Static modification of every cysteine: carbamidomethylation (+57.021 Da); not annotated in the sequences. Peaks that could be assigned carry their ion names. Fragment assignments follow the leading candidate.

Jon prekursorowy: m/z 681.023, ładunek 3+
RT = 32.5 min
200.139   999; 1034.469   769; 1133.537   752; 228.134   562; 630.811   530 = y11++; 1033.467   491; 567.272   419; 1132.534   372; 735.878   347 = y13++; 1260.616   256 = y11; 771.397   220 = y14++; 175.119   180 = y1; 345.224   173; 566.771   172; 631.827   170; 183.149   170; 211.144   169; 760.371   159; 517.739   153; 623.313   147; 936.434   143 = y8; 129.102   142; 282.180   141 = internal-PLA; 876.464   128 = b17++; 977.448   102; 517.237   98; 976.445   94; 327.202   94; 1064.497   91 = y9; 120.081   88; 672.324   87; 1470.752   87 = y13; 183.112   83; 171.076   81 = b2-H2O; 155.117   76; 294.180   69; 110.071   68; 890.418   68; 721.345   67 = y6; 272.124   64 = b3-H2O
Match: TSTPLAPLPVQSQSDTKDR (good, 90%)
Modified residues: none | Chemical formula: C86H145N25O32 | Calculated mass: 2040.0487 Da | Intensity explained: 26% | Backbone bonds with an ion: 8 of 18 | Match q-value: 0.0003 | From protein: [F-actin]-monooxygenase MICAL3 (MICAL3, Q7RTP6) | Protein positions: 1289-1307 | Organism: Homo sapiens | Measured neutral mass: 2040.047 Da | Residues whose order the peaks leave open: T1-L5, P7-L8, P9-V10, S12-Q13, S14-K17

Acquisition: Biological source: Homo sapiens. Experimental condition: material: right atrium biopsy; clinical group: mitral valve regurgitation; fraction: 12. The protease here was trypsin. Mass spectrometer Q Exactive, fragmentation HCD.